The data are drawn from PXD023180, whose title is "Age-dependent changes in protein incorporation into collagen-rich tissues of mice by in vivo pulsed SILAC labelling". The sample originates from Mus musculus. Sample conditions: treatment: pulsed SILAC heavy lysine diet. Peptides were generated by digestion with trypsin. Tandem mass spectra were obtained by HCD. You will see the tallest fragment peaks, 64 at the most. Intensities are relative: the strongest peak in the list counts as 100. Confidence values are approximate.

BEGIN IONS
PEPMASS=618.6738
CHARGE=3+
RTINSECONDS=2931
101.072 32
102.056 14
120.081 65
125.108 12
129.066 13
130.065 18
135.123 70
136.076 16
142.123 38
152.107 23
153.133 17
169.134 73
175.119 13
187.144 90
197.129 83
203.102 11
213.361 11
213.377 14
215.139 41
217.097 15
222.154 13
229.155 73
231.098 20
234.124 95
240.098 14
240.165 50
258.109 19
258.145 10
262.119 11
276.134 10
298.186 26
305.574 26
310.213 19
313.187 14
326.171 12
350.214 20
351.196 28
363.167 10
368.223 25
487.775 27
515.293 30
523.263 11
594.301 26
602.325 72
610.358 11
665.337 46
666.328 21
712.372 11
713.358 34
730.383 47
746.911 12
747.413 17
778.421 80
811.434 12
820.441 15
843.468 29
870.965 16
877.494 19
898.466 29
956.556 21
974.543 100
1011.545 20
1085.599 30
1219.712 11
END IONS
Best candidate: LTEQYK(+6.02)ELLQSFQSK(+6.02) (confidence 0.99)
Modified residues: a heavy SILAC label on K6 and a heavy SILAC label on K15; Matched intensity: 58%; Cleavages seen: 12 of 14; Protein match: Clusterin (Clu, Q06890); Protein positions: 336-350; Neutral mass: 1853.000 Da; Order not fixed by the main ion series: E3-Y5
Ion assignments: 101.07 immonium Q; 102.06 immonium E; 120.08 immonium F; 135.12 y1-18; 136.08 immonium Y; 153.13 y1; 187.14 a2; 197.13 b2-18; 203.10 int TE-28; 215.14 b2; 222.15 y2-18; 231.10 int TE; 240.10 int EQ-18; 240.17 y2; 258.11 int EQ; 276.13 int FQ; 298.19 int YK(+6.02); 326.17 b3-18; 350.21 y3-18; 351.20 y3-17; 363.17 int QSF; 368.22 y3; 515.29 y4; 602.33 y5; 610.36 y10^2; 712.37 y6-18; 713.36 y6-17; 730.38 y6; 746.91 y12-18^2; 747.41 y12-17^2; 811.43 y13-18^2; 820.44 y13^2; 843.47 y7; 870.97 y14^2; 898.47 b7; 956.56 y8; 1011.55 b8; 1085.60 y9; 1219.71 y10